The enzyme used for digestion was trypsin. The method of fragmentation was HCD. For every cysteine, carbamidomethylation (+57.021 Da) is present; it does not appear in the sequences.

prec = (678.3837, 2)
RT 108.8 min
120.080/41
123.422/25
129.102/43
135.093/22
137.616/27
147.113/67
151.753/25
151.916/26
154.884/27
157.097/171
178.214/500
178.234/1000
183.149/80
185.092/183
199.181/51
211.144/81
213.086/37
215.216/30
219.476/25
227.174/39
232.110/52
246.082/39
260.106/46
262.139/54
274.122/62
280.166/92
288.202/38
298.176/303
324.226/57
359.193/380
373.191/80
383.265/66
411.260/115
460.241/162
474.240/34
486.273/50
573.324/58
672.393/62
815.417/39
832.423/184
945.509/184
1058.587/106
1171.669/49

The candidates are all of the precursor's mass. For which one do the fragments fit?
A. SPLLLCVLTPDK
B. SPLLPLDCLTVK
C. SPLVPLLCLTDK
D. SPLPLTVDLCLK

A - SPLLLCVLTPDK.

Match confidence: 0.99
Interpreted peaks:
* 147.113 = y1+
* 262.139 = y2+
* 359.193 = y3+
* 460.241 = y4+
* 573.324 = y5+
* 672.393 = y6+
* 832.423 = y7+
* 945.509 = y8+
* 1058.587 = y9+
* 1171.669 = y10+
* 185.092 = b2+
* 298.176 = b3+
* 411.260 = b4+
* 129.102 = y1-H2O+
* 280.166 = b3-H2O+
* 157.097 = a2+
* 383.265 = a4+
* 183.149 = int(PL-CO)
* 199.181 = int(LL-CO)
* 211.144 = int(PL)
* 213.086 = int(PD)
* 227.174 = int(LL)
* 232.110 = int(CV-CO)
* 260.106 = int(CV)
* 274.122 = int(LC)
* 324.226 = int(PLL)
* 373.191 = int(LCV)
* 474.240 = int(CVLT)
* 486.273 = int(LLCV)